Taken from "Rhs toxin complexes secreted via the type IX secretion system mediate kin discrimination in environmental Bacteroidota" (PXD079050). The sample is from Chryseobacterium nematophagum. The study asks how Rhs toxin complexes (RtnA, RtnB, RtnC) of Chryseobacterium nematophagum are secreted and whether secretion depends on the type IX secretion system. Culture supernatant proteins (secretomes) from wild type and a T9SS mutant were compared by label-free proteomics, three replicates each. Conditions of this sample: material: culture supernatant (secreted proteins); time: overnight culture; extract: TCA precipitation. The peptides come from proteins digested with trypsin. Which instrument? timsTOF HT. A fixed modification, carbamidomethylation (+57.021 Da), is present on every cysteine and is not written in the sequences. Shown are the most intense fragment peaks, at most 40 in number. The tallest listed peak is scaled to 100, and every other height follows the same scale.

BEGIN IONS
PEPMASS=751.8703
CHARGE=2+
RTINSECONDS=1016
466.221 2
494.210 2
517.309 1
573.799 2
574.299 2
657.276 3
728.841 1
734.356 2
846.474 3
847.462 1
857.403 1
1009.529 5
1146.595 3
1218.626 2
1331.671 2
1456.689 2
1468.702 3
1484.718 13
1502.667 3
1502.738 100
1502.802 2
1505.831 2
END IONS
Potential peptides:
#1 GNNAHYSLEGQGKK [good]
Molecular formula: C63H99N21O22
Precursor mass error: -0.9 ppm
Bond coverage: 6 of 13
Measured neutral mass: 1501.726 Da
Order taken from the database: G1-N2, N3-A4, S7-L8, G10-K14
Labelled peaks: 1502.74 [p] | 1009.53 [y9] | 657.28 [b6] | 1146.60 [y10] | 846.47 [y8] | 494.21 [b5] | 574.30 [y10^2 iso1] | 573.80 [y10^2] | 1331.67 [y12] | 857.40 [b8] | 517.31 [y5]